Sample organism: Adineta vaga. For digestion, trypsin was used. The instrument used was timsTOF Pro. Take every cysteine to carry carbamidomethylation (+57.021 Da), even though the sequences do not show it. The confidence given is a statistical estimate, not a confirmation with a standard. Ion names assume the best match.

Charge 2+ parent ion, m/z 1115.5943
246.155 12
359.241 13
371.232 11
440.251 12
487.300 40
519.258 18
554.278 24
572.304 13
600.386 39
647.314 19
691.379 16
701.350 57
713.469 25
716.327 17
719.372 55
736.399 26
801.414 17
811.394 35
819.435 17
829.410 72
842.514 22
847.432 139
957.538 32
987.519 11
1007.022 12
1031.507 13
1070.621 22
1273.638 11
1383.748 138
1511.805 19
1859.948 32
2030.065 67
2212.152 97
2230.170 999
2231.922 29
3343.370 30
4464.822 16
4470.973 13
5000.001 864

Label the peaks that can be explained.
246.155 is y2+, 359.241 is y3+, 487.300 is y4+, 600.386 is y5+, 713.469 is y6+, 842.514 is y7+, 957.538 is y8+, 1070.621 is y9+, 1383.748 is y12+, 371.232 is b4+, 572.304 is b6+, 719.372 is b7+, 440.251 is b5-H2O+, 691.379 is a7+

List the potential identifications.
{"SIGLSNFKPSEIDEILQIAR": "90%"}

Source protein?
NADP-dependent oxidoreductase domain-containing protein (EDS130_LOCUS9659, A0A815E1P9, Adineta ricciae), residues 187 to 206.